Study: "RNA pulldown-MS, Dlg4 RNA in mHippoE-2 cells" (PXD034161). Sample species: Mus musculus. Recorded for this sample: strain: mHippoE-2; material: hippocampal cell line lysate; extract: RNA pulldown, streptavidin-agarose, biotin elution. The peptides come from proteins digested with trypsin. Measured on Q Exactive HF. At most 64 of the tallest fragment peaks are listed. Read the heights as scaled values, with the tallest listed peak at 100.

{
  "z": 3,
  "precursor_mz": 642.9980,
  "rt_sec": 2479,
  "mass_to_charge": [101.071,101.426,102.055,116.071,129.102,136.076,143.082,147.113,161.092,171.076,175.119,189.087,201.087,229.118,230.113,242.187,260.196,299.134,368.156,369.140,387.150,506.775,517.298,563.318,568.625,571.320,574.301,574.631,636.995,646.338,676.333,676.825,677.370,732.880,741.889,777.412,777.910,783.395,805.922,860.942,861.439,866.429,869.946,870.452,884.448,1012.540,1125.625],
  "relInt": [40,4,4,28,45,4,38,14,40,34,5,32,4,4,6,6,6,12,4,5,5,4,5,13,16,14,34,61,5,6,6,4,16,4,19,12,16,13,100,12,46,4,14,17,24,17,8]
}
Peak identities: [(805.922, "y14++"), (861.439, "y15-NH3++"), (129.102, "y1-H2O"), (161.092, "a2"), (101.071, "Imm-Q"), (171.076, "b2-H2O"), (189.087, "b2"), (884.448, "y7"), (741.889, "y12++"), (870.452, "y15++ M+1"), (1012.540, "y8"), (777.910, "y13++ M+1"), (677.370, "y11++"), (869.946, "y15++"), (147.113, "y1"), (783.395, "y6"), (563.318, "y9++"), (860.942, "y15-H2O++"), (299.134, "b3-H2O"), (777.412, "y13++"), (1125.625, "y9"), (646.338, "y5"), (230.113, "internal TQ"), (260.196, "y2"), (242.187, "y2-H2O"), (387.150, "internal EEQ"), (636.995, "precursor-H2O+++"), (517.298, "y4"), (369.140, "internal EEQ-H2O"), (866.429, "y7-H2O"), (732.880, "y12-H2O++"), (201.087, "internal AE"), (368.156, "internal THE"), (506.775, "y8++"), (102.055, "Imm-E"), (229.118, "internal EV")]
Proposed sequence: STQGAEEVLKTHEEQLK [99%]
Modified residues: none
Chemical formula: C81H135N23O31
Calculated monoisotopic mass: 1925.9694 Da
Precursor mass error: +1.4 ppm
Explained intensity: 74%
Bond coverage: 13 of 16
Source protein: Plectin (Plec, Q9QXS1)
Position in protein: 1242-1258
Neutral mass: 1925.972 Da
Order not fixed by the main ion series: S1-T2, E7-V8, E14-Q15